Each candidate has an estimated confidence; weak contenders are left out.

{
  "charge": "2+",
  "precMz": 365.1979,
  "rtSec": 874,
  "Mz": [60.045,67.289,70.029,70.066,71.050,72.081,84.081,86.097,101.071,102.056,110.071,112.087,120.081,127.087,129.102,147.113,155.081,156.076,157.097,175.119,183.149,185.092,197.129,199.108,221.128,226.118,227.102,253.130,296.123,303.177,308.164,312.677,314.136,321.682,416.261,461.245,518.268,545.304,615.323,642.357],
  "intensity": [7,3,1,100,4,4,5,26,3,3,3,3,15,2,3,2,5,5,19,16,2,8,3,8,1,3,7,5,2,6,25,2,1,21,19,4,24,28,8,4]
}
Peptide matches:
- SPSPSVR: more likely than not
Annotation: {"a1": 60.045, "P immonium": 70.066, "V immonium": 72.081, "R-NH3 immonium": 112.087, "a2": 157.097, "y1": 175.119, "b2": 185.092, "y4-NH3++": 221.128, "y6-H2O++": 312.677, "y6++": 321.682, "y5": 545.304, "y6": 642.357}

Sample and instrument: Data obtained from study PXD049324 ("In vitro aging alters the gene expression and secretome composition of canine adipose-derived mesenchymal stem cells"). The origin of the sample is Canis lupus familiaris. Conditions of this sample: strain: adipose-derived mesenchymal stem cells; material: secretome (conditioned culture medium); health: healthy donor; medium: serum-free DMEM low glucose, 48 h; extract: TCA/deoxycholate protein precipitation, trypsin digest. Enzymatic digestion was performed using trypsin. Spectra from Q Exactive Plus.